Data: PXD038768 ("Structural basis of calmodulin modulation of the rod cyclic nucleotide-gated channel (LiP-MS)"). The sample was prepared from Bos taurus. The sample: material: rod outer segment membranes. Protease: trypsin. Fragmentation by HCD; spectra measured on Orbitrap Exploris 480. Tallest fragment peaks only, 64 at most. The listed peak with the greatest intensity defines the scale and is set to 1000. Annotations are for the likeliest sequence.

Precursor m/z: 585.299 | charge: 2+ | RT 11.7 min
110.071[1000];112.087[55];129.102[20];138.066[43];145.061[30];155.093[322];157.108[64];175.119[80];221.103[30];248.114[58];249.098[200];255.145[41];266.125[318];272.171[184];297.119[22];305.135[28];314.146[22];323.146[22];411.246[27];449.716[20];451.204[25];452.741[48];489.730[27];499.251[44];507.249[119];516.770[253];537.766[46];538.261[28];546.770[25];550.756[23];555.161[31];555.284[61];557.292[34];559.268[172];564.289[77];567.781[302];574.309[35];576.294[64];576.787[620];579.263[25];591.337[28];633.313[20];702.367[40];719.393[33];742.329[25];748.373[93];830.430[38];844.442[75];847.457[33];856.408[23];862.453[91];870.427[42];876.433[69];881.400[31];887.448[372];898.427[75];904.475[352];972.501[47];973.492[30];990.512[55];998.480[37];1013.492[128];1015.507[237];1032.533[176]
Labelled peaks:
175.12 → y1 +R
272.17 → y2 +P
591.34 → y4 +YR
719.39 → y5 +Q
847.46 → y6 +Q
904.48 → y7 +G
452.74 → y7(2+)
1032.53 → y8 +Q
516.77 → y8(2+)
266.13 → b2 +HQ
323.15 → b3 +G
451.20 → b4 +Q
579.26 → b5 +Q
742.33 → b6 +Y
898.43 → b7 +R
449.72 → b7(2+)
157.11 → y1-H2O
255.15 → y2-NH3
411.25 → y3-NH3
574.31 → y4-NH3
702.37 → y5-NH3
830.43 → y6-NH3
887.45 → y7-NH3
1015.51 → y8-NH3
248.11 → b2-H2O
249.10 → b2-NH3
305.14 → b3-H2O
881.40 → b7-NH3
489.73 → b8-NH3(2+)
870.43 → a7
576.29 → p-H2O(2+)
576.79 → p-NH3(2+)
314.15 → int QGQ
110.07 → immonium H
112.09 → immonium R-NH3
Proposed peptide: HQGQQYRPR (prob. 99%)
PTMs: none
Chemical formula: C49H76N20O14
Matched intensity: 69%
Cleavages seen: 8 of 8
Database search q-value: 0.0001
Protein: Regulator of G-protein signaling 9 (RGS9, O46469)
Protein's organism: Bos taurus
Neutral mass: 1168.583 Da
Residues the ladder does not order: none